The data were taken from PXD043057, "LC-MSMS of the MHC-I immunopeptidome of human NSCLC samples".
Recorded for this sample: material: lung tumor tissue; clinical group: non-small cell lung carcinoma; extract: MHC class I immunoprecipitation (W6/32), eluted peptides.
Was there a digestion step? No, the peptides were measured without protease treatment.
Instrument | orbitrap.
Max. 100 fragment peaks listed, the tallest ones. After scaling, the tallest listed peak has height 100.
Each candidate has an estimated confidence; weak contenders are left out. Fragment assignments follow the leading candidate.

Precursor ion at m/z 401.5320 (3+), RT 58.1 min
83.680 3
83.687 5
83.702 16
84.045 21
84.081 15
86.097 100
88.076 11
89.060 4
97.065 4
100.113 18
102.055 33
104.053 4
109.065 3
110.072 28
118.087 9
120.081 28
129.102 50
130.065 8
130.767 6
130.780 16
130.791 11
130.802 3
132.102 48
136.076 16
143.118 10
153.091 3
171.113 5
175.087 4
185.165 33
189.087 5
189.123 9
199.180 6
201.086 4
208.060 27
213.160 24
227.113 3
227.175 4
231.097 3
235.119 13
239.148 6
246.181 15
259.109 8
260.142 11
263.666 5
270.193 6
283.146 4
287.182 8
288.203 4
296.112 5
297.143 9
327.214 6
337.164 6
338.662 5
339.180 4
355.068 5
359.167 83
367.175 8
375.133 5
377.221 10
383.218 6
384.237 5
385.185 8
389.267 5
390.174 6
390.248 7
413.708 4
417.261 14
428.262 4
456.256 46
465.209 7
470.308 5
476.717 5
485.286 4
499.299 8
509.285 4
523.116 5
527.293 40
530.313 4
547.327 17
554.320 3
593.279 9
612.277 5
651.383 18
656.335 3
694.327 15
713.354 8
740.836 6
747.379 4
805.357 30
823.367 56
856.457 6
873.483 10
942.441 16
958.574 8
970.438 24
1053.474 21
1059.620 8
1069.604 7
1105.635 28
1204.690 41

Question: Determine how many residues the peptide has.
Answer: Residue count: 10.

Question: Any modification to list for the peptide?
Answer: No, none.

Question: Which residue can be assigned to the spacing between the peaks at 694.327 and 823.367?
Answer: Between the peaks lies a gap of 129.040, matching glutamate (E), for which the residue mass is 129.043.

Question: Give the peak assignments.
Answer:
m/z 84.045: E-18 immonium
m/z 86.097: L/I immonium
m/z 102.055: E immonium
m/z 110.072: H immonium
m/z 120.081: F immonium
m/z 132.102: y1
m/z 227.113: b2-17
m/z 297.143: b5^2
m/z 338.662: b6-18^2
m/z 359.167: b3
m/z 413.708: y7-18^2
m/z 465.209: internal PHTE
m/z 476.717: b8-18^2
m/z 593.279: b5
m/z 612.277: internal PHTEF
m/z 694.327: b6
m/z 805.357: b7-18
m/z 823.367: b7
m/z 942.441: a8
m/z 970.438: b8
m/z 1053.474: b9-18

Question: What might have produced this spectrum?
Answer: SRDPHTEFTL 99%
Probably co-isolated: RLFHYRITV (3+), giving y1 118.087, b2 270.193, b3 417.261, b4 554.320, y5 651.383, b6 873.483